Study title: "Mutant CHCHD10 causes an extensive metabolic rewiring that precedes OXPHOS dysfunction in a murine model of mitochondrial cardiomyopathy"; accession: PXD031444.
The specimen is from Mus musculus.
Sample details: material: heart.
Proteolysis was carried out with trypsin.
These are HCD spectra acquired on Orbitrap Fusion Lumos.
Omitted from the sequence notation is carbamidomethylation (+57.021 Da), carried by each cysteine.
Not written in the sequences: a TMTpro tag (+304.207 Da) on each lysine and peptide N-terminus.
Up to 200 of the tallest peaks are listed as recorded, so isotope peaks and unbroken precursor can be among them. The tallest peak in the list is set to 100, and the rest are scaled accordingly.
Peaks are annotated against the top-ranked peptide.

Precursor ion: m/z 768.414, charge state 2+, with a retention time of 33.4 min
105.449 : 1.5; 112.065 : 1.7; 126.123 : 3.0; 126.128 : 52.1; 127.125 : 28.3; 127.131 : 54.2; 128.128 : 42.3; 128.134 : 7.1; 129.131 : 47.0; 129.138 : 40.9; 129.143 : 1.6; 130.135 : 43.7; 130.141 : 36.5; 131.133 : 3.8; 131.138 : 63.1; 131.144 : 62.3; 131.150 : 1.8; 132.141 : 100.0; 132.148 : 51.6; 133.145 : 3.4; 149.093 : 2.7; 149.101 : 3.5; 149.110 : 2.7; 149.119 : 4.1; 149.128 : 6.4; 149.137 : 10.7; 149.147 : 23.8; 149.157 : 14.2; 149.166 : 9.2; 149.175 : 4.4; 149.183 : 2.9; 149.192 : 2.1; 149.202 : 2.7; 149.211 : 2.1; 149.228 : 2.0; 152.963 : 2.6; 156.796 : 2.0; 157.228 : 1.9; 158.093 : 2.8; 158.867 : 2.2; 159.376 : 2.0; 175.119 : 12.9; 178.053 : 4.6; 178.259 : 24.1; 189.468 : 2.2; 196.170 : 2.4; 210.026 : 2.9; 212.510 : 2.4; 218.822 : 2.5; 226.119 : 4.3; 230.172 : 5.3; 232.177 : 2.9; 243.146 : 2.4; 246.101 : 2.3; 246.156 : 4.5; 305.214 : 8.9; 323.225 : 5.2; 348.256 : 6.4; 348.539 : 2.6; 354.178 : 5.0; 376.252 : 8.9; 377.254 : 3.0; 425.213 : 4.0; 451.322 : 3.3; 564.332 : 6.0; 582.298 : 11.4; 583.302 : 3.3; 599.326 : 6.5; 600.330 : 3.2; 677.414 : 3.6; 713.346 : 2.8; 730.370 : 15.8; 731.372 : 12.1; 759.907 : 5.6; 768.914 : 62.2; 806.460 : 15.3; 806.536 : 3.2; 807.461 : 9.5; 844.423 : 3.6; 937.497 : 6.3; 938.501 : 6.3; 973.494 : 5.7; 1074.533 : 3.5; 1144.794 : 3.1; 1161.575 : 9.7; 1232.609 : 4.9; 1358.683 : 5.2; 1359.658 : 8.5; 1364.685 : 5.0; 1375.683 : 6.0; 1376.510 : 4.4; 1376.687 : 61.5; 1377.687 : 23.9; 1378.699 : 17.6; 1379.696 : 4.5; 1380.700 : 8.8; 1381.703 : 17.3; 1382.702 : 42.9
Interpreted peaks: 126.123 reporter, 126.128 reporter, 127.125 reporter, 127.131 reporter, 128.128 reporter, 128.134 reporter, 129.131 reporter, 129.138 reporter, 129.143 reporter, 130.135 reporter, 130.141 reporter, 131.133 reporter, 131.138 reporter, 131.144 reporter, 131.150 reporter, 132.141 reporter, 132.148 reporter, 133.145 reporter, 158.093 y1-NH3, 175.119 y1, 246.156 y2, 305.214 tag ion, 348.256 a1, 354.178 PQQ internal, 376.252 b1, 377.254 b1 iso1, 425.213 PQQA internal, 564.332 b3, 582.298 y5-NH3, 583.302 y5-NH3 iso1, 599.326 y5, 600.330 y5 iso1, 677.414 b4, 713.346 y6-NH3, 730.370 y6, 731.372 y6 iso1, 759.907 p-NH3 2+, 806.460 b5, 807.461 b5 iso1, 937.497 b6, 938.501 b6 iso1
Putative IDs:
#1 ASTIEMPQQAR, 0.99
Modifications: only the fixed ones | Molecular formula: C58[13C]7H111N17[15N]2O21S | Monoisotopic mass: 1534.8098 Da | From protein: Phospholamban (Pln, P61014) | Observed mass: 1534.813 Da